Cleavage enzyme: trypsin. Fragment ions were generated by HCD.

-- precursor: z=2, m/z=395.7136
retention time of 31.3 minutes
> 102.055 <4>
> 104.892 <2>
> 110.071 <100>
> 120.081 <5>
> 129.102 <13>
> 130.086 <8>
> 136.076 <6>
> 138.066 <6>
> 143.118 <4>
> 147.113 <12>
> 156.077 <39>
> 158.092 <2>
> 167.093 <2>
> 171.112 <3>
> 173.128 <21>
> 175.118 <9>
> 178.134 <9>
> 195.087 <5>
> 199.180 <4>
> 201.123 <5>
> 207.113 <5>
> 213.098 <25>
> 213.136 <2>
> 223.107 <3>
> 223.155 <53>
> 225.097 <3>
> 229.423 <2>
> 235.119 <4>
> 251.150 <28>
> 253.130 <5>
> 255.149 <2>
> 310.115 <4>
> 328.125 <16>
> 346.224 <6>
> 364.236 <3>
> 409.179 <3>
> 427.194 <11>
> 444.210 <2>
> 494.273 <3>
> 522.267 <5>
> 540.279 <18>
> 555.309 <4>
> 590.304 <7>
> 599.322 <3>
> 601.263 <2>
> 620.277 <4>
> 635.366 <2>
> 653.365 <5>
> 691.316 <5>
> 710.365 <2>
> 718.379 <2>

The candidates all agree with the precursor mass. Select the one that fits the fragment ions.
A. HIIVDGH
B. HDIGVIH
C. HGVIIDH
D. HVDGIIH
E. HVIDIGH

A

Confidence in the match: confident
Annotated peaks: 156.08 y1, 213.10 y2, 328.13 y3, 427.19 y4, 540.28 y5, 653.37 y6, 251.15 b2, 364.24 b3, 138.07 y1-H2O, 195.09 y2-H2O, 310.12 y3-H2O, 409.18 y4-H2O, 522.27 y5-H2O, 346.22 b3-H2O, 223.16 a2, 110.07 imm H